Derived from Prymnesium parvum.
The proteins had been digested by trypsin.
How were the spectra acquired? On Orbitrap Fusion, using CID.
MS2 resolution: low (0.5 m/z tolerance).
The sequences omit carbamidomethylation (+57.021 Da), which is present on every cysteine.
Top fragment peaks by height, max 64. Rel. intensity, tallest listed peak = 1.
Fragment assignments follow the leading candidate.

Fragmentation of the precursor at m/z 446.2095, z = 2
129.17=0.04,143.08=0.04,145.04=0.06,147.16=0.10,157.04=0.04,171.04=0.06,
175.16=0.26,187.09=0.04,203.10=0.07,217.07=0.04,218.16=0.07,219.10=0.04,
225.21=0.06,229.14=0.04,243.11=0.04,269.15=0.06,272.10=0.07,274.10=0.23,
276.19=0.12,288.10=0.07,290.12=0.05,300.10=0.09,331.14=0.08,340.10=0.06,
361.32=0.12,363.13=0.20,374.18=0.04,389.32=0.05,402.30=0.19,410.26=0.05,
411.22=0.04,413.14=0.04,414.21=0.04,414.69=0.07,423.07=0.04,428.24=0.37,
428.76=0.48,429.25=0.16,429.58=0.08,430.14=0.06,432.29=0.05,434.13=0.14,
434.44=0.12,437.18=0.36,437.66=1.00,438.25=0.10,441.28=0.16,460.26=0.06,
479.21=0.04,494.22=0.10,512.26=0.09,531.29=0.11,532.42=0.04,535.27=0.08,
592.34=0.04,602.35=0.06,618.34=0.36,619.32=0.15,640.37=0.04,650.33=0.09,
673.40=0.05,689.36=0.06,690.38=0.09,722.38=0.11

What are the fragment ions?
y(1) +R 175.16; y(3) +NI 402.30; y(4) +E 531.29; y(5) +S 618.34; b(2) +SG 145.04; b(3) +E 274.10; a(7) 689.36; precursor-H2O(2+) 437.66; y(4) M+1 532.42; y(5) M+1 619.32

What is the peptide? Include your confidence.
SGESENIR
Reliability: 99%

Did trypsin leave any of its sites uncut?
Zero.